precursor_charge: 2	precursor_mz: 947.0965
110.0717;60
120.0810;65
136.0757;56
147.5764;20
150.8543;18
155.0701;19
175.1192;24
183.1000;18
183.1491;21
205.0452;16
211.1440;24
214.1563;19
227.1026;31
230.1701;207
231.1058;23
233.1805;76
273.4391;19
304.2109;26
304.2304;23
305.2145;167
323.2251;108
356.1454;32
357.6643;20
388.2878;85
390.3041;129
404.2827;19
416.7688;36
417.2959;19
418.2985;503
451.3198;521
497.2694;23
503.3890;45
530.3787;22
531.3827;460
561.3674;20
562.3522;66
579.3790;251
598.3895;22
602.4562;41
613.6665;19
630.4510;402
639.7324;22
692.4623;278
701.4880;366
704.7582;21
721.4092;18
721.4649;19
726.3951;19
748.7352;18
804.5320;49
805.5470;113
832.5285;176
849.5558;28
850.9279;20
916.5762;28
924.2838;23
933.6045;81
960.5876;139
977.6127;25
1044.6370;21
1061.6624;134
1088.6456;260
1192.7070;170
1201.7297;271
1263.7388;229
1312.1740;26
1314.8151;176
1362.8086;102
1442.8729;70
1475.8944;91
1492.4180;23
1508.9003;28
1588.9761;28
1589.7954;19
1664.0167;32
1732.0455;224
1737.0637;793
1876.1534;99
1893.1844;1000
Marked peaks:
451.3198: y1+
579.3790: y2+
692.4623: y3+
805.5470: y4+
933.6045: y5+
1061.6624: y6+
1192.7070: y7+
1263.7388: y8+
1362.8086: y9+
1475.8944: y10+
418.2985: b1+
531.3827: b2+
630.4510: b3+
701.4880: b4+
832.5285: b5+
960.5876: b6+
1088.6456: b7+
1201.7297: b8+
1314.8151: b9+
1442.8729: b10+
561.3674: y2-H2O+
562.3522: y2-NH3+
916.5762: y5-NH3+
1044.6370: y6-NH3+
390.3041: a1+
503.3890: a2+
602.4562: a3+
804.5320: a5+
1893.1844: parent+
305.2145: tag ion
Putative peptide: (+304.21)-LLVAMQQLLQK(+304.21) - secure
Modified residues: a TMTpro tag on the N-terminus and a TMTpro tag on K11
Monoisotopic mass: 1892.1778 Da
Precursor error: +0.3 ppm
Bonds covered: 10 of 10
Species: Python bivittatus
Measured neutral mass: 1892.178 Da

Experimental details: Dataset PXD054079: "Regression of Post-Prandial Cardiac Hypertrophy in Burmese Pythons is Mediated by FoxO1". The sample was sourced from Python bivittatus. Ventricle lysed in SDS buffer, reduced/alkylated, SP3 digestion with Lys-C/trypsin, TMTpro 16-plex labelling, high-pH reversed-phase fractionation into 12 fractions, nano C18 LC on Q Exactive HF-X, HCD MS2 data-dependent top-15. Recorded for this sample: material: heart ventricle tissue; mixed: pooled feeding timepoints (TMT multiplex). Digestion: trypsin. The mass spectrometer used for acquisition was Q Exactive HF-X. The peak lists were processed by MaxQuant, which moves fragments of known charge to their 1+ m/z.